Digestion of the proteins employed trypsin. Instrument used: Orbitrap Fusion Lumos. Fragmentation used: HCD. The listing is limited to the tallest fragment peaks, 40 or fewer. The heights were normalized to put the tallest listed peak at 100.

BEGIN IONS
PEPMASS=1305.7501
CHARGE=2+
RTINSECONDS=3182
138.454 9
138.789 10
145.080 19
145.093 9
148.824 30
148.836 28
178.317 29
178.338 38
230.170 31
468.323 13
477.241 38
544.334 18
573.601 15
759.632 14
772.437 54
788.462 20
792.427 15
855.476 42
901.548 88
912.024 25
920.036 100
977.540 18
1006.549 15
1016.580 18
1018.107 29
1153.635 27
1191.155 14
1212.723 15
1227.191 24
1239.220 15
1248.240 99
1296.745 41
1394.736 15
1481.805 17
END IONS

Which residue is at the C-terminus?
Arginine (R).

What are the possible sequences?
DAK(tmt)LDK(tmt)SQIHDIVLVGGSTR 99%

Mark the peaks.
y15 2+ at 920.04, y19 2+ at 1248.24, y9 at 901.55, b5 at 772.44, b11 2+ at 855.48, p-H2O 2+ at 1296.75, y5 at 477.24, cleaved tag at 230.17, b14 2+ at 1018.11, y11 at 1153.64, b12 2+ at 912.02, y8 at 788.46, y16 2+ at 977.54, y10 at 1016.58, b3 at 544.33, y14 at 1481.81, y18 2+ at 1212.72, y19-H2O 2+ at 1239.22

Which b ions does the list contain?
b3, b5, b11, b12 and b14.

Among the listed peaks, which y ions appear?
y5, y8, y9, y10, y11, y14, y15, y16, y18 and y19.